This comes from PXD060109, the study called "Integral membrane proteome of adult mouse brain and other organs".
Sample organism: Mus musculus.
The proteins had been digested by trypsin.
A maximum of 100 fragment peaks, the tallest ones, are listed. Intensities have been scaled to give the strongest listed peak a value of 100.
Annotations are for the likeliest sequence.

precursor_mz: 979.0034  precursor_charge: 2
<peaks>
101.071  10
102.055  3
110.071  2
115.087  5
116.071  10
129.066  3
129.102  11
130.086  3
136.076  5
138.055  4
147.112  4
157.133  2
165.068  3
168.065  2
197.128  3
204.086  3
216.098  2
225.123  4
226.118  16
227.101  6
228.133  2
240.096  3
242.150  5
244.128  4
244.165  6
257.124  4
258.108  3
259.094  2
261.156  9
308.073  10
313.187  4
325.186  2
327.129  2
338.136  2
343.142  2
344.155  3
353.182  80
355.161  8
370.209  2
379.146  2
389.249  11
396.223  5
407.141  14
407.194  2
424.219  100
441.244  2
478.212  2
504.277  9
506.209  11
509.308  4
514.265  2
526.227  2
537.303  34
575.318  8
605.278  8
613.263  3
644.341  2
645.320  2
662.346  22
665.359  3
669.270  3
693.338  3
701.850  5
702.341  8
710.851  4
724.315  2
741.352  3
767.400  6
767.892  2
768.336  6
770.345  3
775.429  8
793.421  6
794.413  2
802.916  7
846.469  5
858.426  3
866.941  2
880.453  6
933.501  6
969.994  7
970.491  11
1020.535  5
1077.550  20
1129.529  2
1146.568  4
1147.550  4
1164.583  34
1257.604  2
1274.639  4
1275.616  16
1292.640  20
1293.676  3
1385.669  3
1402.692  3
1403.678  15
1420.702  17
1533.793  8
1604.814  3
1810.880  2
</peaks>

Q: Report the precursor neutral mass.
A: The m/z less the proton mass (1.00728), all multiplied by 2, is 1955.992 Da.

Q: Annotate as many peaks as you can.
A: 147.11: y1 +K | 261.16: y2 +N | 389.25: y3 +K | 504.28: y4 +D | 575.32: y5 +A | 662.35: y6 +S | 775.43: y7 +L | 846.47: y8 +A | 933.50: y9 +S | 1020.54: y10 +S | 1077.55: y11 +G | 1164.58: y12 +S | 1292.64: y13 +Q | 1420.70: y14 +Q | 710.85: y14^2+ | 1533.79: y15 +L | 767.40: y15^2+ | 1604.81: y16 +A | 802.92: y16^2+ | 866.94: y17^2+ +Q | 225.12: b2 +(-17.03)-QL | 353.18: b3 +Q | 424.22: b4 +A | 537.30: b5 +L | 665.36: b6 +Q | 793.42: b7 +Q | 880.45: b8 +S | 1810.88: b18 | 129.10: y1-H2O | 130.09: y1-NH3 | 244.13: y2-NH3 | 644.34: y6-H2O | 645.32: y6-NH3 | 1146.57: y12-H2O | 1147.55: y12-NH3 | 1274.64: y13-H2O | 1275.62: y13-NH3 | 1402.69: y14-H2O | 1403.68: y14-NH3 | 701.85: y14-H2O^2+ | 702.34: y14-NH3^2+ | 794.41: y16-NH3^2+ | 858.43: y17-NH3^2+ | 407.19: b4-NH3 | 197.13: a2 | 325.19: a3 | 396.22: a4 | 509.31: a5 | 969.99: prec-H2O^2+ | 970.49: prec-NH3^2+ | 216.10: int. QS | 242.15: int. LQ | 257.12: int. QQ | 313.19: int. LQA | 344.16: int. QQS | 370.21: int. LQQ | 441.24: int. QALQ | 101.07: immonium Q

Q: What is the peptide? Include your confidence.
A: (-17.03)-QLQALQQSGSSALSADKNK [very high]

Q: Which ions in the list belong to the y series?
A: y1, y2, y3, y4, y5, y6, y7, y8, y9, y10, y11, y12, y13, y14, y15, y16 and y17.

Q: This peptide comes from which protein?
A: Angiotensin-converting enzyme 2 (Ace2, Q8R0I0), residues 96 to 114.

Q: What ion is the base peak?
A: The signal at m/z 424.219 corresponds to b4, namely the first 4 residues (QLQA), charge 1+.